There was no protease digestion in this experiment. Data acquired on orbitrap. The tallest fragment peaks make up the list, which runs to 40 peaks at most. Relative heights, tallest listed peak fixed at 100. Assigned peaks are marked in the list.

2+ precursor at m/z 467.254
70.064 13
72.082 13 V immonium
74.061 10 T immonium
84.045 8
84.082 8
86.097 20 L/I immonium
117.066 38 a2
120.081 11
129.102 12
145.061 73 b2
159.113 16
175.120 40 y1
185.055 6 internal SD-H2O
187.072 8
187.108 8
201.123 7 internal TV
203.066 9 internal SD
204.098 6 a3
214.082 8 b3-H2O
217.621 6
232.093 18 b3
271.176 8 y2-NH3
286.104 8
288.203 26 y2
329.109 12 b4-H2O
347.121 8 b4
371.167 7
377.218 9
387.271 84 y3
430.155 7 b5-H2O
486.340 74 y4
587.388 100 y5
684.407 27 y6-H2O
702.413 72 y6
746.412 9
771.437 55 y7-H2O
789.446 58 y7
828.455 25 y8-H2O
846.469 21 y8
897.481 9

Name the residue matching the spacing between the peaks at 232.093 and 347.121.
Measured gap 115.028 versus residue mass 115.027: a match to aspartate (D).

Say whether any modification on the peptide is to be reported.
No, there is none to report.

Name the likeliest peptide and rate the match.
SGSDTVVIR (0.99)

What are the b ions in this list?
b2, b3 and b4.

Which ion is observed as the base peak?
Identity of m/z 587.388: y5 - the last 5 residues (TVVIR), charge 1+.